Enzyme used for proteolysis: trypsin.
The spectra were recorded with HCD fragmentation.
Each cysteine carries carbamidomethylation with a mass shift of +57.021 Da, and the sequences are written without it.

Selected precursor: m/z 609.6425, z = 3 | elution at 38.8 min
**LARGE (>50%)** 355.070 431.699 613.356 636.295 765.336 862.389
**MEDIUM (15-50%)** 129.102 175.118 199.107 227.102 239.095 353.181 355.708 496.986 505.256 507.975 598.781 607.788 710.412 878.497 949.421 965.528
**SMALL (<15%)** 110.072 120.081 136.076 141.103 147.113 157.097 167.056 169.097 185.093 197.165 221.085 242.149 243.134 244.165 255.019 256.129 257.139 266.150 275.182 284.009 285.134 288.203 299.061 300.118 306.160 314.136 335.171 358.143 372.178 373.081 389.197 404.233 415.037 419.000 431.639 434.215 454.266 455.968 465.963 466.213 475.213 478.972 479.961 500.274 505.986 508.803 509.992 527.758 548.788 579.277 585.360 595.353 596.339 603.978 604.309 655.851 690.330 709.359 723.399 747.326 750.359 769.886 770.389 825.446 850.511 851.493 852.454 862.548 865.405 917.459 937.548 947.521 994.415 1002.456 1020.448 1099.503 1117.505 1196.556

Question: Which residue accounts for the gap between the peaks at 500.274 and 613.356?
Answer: The observed gap, 113.082, agrees with the residue mass of leucine or isoleucine (L/I), 113.084.

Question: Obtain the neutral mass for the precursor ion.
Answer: 1825.906 Da. Working: subtract the proton mass 1.00728 from the m/z, then multiply by 3.

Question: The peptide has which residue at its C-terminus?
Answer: Arginine [R].

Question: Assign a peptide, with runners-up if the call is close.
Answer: KLEEIPPASPEMAQMR
Estimated confidence: near certain, 99%
Other possibilities: none found

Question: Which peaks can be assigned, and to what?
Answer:
175.118: y1
306.160: y2
434.215: y3
505.256: y4
636.295: y5
765.336: y6
862.389: y7
431.699: y7 2+
949.421: y8
475.213: y8 2+
1020.448: y9
1117.505: y10
607.788: y11 2+
500.274: b4
613.356: b5
710.412: b6
355.708: b6 2+
404.233: b7 2+
878.497: b8
965.528: b9
747.326: y6-H2O
466.213: y8-H2O 2+
1002.456: y9-H2O
1099.503: y10-H2O
1196.556: y11-H2O
598.781: y11-H2O 2+
595.353: b5-H2O
947.521: b9-H2O
585.360: a5
141.103: internal-PA-CO
157.097: internal-SP-CO
169.097: internal-PA
185.093: internal-SP
199.107: internal-PE-CO
227.102: internal-PE
243.134: internal-LE
256.129: internal-PAS
266.150: internal-PPA
314.136: internal-SPE
353.181: internal-PPAS
358.143: internal-PEM
372.178: internal-LEE
579.277: internal-PPASPE

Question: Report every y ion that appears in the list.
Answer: y1, y2, y3, y4, y5, y6, y7, y8, y9, y10 and y11.

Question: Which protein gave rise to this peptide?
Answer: Putative EP400-like protein (EP400P1, Q6ZTU2), residues 339 to 354 (shared; other genes: 1).

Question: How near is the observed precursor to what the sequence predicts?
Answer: The theoretical m/z is 609.6428, which gives an error of -0.5 ppm.

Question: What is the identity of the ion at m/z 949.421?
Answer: The peak at m/z 949.421 is assigned to y8, which represents the last 8 residues (SPEMAQMR), charge 1+.